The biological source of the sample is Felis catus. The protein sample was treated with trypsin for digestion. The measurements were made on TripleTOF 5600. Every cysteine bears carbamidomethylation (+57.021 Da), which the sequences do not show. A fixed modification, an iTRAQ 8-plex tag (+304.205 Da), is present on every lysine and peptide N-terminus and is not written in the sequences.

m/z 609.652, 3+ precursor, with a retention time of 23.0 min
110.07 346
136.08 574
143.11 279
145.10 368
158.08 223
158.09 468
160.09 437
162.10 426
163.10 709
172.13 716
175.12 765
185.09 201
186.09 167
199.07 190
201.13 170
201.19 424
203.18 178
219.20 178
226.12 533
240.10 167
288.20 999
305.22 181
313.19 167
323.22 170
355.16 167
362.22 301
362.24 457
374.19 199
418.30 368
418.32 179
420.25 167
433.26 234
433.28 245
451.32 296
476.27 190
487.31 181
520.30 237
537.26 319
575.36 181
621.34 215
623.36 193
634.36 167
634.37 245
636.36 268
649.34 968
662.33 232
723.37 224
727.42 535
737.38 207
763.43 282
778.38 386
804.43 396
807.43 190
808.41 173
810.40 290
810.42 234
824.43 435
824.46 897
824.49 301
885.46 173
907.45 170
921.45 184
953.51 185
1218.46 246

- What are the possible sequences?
  #1 GASEPQEPPVQDLR | very high

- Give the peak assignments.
  y(2) = 288.20, b(4) = 649.34, y(7) = 824.46, y(1) = 175.12, y(6) = 727.42, y(1)-NH3 = 158.09, b(1) = 362.24, b(2) = 433.28, b(3) = 520.30, y(7)-NH3 = 807.43, y(8) = 953.51

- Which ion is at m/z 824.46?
  Ion: y(7). m/z: 824.46. Corresponds to the last 7 residues (PPVQDLR), charge 1+.